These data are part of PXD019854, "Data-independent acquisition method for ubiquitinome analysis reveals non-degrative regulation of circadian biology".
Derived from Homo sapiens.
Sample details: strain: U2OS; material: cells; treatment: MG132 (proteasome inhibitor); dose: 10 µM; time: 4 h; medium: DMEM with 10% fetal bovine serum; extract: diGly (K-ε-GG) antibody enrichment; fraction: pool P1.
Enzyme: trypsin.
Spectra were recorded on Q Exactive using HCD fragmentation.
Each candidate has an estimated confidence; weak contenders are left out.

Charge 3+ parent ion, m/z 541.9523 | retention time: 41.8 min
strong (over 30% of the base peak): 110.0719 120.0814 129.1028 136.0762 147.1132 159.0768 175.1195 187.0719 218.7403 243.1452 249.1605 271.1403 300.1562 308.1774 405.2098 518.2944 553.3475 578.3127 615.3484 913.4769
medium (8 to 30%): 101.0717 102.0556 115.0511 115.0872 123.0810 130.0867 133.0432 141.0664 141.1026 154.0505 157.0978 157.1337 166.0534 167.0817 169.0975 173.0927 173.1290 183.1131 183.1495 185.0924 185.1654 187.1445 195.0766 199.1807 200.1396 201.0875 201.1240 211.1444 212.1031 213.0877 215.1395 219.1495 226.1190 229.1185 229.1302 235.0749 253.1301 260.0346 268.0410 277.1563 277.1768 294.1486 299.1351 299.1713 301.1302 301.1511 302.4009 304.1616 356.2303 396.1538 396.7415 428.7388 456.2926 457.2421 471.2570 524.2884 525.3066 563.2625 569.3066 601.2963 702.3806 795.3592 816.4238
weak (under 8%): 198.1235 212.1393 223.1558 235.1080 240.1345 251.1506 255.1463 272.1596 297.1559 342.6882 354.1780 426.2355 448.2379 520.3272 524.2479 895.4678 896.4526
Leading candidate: YIYHK[+114.0429]HDPALPR (90%)
Modified residues: a diglycine remnant of ubiquitin on K5
Error: +2.0 ppm
Matched intensity: 17%
Bonds covered: 5 of 11
Protein: Nucleoporin NUP188 (NUP188, Q5SRE5)
Location: 858-869
Taxon: Homo sapiens
Precursor neutral mass: 1622.835 Da
Residues the ladder does not order: Y1-I2, Y3-H4, K5-D7, A9-P11
Fragment assignments: 175.1195 = y1, 456.2926 = y4, 553.3475 = y5, 277.1768 = y5 2+, 524.2884 = y8 2+, 277.1563 = b2, 255.1463 = y2-NH3, 249.1605 = a2, 110.0719 = H immonium, 136.0762 = Y immonium